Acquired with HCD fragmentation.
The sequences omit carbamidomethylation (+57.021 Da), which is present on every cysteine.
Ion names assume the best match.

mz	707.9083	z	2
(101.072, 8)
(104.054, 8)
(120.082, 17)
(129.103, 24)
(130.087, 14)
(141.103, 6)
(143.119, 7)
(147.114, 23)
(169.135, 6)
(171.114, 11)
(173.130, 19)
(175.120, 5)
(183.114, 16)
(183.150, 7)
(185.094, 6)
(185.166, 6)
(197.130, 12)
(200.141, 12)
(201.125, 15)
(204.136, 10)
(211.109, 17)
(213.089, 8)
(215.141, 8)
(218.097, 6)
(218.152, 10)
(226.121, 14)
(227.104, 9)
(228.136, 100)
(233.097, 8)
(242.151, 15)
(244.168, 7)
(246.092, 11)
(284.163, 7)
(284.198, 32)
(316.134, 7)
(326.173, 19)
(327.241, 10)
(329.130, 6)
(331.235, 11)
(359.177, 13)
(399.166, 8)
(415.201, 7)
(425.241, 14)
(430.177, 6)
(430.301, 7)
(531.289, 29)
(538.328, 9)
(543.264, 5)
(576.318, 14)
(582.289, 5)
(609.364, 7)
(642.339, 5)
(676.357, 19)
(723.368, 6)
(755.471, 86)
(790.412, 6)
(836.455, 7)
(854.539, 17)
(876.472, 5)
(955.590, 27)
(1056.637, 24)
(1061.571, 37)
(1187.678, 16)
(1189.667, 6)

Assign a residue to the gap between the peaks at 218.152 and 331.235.
Taking the difference yields 113.083, in agreement with leucine or isoleucine (L/I), residue mass 113.084.

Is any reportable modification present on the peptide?
No modifications to list.

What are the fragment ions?
104.05 → M immonium
129.10 → y1-H2O+
130.09 → y1-NH3+
147.11 → y1+
169.14 → internal VP-CO
197.13 → internal VP
200.14 → a2+
201.13 → y2-NH3+
211.11 → b2-NH3+
218.10 → internal NM-CO
218.15 → y2+
227.10 → internal PE
228.14 → b2+
233.10 → internal MT
246.09 → internal NM
284.20 → internal VLA
326.17 → internal VPE
331.24 → y3+
359.18 → b3+
425.24 → internal VPEV
430.30 → y4+
538.33 → internal PEVVL
543.26 → b5-H2O+
609.36 → internal PEVVLA
755.47 → y7+
854.54 → y8+
955.59 → y9+
1056.64 → y10+
1187.68 → y11+

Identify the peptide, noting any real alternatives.
INMTTVPEVVLAK
Confidence: almost certain, 99%
Other candidates: n/a